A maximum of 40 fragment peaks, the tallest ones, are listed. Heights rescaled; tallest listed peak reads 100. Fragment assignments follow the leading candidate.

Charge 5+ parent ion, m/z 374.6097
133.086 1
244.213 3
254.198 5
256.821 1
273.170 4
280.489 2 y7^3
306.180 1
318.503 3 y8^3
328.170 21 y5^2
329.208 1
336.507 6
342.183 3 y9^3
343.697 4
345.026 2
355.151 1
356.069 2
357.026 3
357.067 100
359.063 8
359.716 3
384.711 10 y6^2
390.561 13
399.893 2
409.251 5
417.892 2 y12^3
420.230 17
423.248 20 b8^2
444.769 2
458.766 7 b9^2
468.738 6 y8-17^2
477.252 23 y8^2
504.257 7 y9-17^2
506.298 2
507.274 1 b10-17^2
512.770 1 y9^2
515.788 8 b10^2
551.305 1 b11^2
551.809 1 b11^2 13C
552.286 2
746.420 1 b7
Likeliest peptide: YQKVVAGVANALAHKYH
Confidence: almost certain, 99%
PTMs: none | Formula: C86H133N25O22 | Calculated mass: 1868.0057 Da | Bonds covered: 7 of 16 | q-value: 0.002 | Order not shown by the fragments: Y1-V5, A6-G7, A13-H17

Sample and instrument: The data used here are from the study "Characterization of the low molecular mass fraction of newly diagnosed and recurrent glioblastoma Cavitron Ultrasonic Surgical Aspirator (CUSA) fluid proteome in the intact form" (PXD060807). This sample is of Homo sapiens origin. Experimental condition: material: CUSA fluid from tumor core; clinical group: recurrent glioblastoma; extract: <10 kDa filtrate, intact peptides (FASP); pooling: pooled across patients. Enzyme: none (no digestion step). The experiment used LTQ Orbitrap Elite as its mass spectrometer.